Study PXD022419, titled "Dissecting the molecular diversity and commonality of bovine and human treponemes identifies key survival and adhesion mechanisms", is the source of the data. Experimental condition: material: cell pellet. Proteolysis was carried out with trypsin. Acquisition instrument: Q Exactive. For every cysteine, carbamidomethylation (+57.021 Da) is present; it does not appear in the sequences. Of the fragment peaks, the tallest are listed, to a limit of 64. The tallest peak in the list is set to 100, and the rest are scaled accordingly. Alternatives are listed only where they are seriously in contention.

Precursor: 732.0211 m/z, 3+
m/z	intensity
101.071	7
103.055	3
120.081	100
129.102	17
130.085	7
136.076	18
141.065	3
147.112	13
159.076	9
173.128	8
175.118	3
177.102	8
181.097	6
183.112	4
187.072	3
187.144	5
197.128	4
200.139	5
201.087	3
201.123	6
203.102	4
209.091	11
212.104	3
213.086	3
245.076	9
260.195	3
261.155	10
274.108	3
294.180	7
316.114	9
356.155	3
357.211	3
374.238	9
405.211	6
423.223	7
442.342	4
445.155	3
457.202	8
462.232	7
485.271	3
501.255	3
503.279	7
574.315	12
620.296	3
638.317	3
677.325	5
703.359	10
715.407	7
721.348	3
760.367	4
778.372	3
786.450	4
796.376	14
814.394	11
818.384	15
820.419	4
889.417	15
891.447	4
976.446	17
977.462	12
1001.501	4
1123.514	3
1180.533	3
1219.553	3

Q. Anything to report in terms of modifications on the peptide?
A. Negative.

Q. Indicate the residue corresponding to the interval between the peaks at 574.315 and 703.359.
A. Difference 129.044, in line with glutamate (E) (residue mass 129.043).

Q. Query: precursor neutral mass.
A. Applying (m/z − 1.00728) × 3 yields 2193.041 Da.

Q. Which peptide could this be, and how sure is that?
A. EPITGGTGTISGFSADEAENLK [high]

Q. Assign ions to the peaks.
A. y1 +K 147.11 | y2 +L 260.20 | y3 +N 374.24 | y4 +E 503.28 | y5 +A 574.32 | y6 +E 703.36 | y7 +D 818.38 | y8 +A 889.42 | y9 +S 976.45 | y10 +F 1123.51 | y11 +G 1180.53 | b9 814.39 | y1-H2O 129.10 | y1-NH3 130.09 | y3-NH3 357.21 | y4-H2O 485.27 | b2-H2O 209.09 | b4-H2O 423.22 | b7-H2O 638.32 | b9-H2O 796.38 | internal TG-H2O 141.07 | internal TG 159.08 | internal IS-CO 173.13 | internal IS-H2O 183.11 | internal AD 187.07 | internal EA 201.09 | internal IS 201.12 | internal DE 245.08 | internal ADE 316.11 | internal ISGF 405.21 | internal DEAE 445.16 | Imm-F 120.08

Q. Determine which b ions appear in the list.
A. b9.

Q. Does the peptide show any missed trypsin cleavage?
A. No missed sites.